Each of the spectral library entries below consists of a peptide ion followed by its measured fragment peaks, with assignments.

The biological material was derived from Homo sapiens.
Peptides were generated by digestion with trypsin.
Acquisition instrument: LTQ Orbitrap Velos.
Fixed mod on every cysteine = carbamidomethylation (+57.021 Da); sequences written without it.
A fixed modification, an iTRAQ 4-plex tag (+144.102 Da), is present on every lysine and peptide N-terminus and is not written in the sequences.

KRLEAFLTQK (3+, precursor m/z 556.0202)
110.072 299
120.082 167 Imm-F
145.109 141
163.119 403
291.217 346 y1
348.240 130
394.276 87
399.760 169 b4-NH3++
401.267 87 y2-H2O
402.249 195 y2-NH3
408.274 391 b4++
419.277 186 y2
429.796 95
435.280 240 b5-NH3++
443.793 224 b5++
447.309 168
494.817 177
503.331 389
508.814 200 b6-NH3++
517.328 559 b6++
520.325 745 y3
541.348 189
549.682 71
550.018 273 p-H2O+++
550.349 507 p-NH3+++
559.873 149
573.870 358 b7++
602.387 97
615.391 222
624.396 113 b8++
633.409 330 y4
688.425 123 b9++
688.923 124 b9++ iso1
697.431 170
752.473 76
752.969 185
760.988 90
761.478 999
780.478 140 y5
851.517 156 y6
Confidence: 99%

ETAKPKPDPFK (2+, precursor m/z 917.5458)
145.108 165 intact tag
217.134 33
228.183 129
246.157 36 a1
246.194 32
274.153 50 b1
291.216 521 y1
301.200 282
369.274 26
370.256 42
374.217 18
375.200 48 b2
388.270 18
390.232 54
390.485 999
390.539 17
390.608 69
390.735 948
398.255 18
402.211 39
418.242 22 a3
438.285 266 y2
445.290 23 int(TAK)
446.238 55 b3
448.269 45
485.285 22 int(KPD)
517.327 22 y3-H2O
530.350 28
533.334 24
534.336 27
535.338 795 y3
544.346 39 b6++
574.333 23
582.338 179 int(PKPD)
650.385 63 b8++
690.441 83 a4
718.436 157 b4
747.417 59 y5
854.535 32
1299.763 21 b8
Confidence: 99%